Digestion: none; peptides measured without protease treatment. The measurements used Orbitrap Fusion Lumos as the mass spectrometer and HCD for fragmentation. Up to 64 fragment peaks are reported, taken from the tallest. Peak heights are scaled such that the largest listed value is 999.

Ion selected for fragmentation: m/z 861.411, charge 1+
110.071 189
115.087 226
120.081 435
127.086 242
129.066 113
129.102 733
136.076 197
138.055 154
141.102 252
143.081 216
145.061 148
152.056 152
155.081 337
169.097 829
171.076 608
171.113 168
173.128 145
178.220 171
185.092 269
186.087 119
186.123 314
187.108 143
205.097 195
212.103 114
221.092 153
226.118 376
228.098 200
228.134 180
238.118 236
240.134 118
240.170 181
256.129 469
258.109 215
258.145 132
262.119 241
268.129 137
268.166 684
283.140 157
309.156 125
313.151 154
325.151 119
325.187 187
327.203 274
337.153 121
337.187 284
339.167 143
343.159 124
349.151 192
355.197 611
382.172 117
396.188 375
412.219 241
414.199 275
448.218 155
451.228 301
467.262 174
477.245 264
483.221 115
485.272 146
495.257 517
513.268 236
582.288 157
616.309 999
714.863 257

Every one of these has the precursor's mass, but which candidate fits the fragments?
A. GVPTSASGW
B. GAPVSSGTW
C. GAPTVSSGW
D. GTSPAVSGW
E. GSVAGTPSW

D

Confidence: firm
Ion assignments: 205.097 [y1] | 262.119 [y2] | 349.151 [y3] | 448.218 [y4] | 616.309 [y6] | 343.159 [b4] | 414.199 [b5] | 513.268 [b6] | 325.151 [b4-H2O] | 396.188 [b5-H2O] | 495.257 [b6-H2O] | 582.288 [b7-H2O] | 485.272 [a6] | 238.118 [int SPA-H2O] | 240.134 [int AVS-H2O] | 256.129 [int SPA] | 258.145 [int AVS] | 268.166 [int PAV] | 355.197 [int SPAV] | 412.219 [int PAVSG]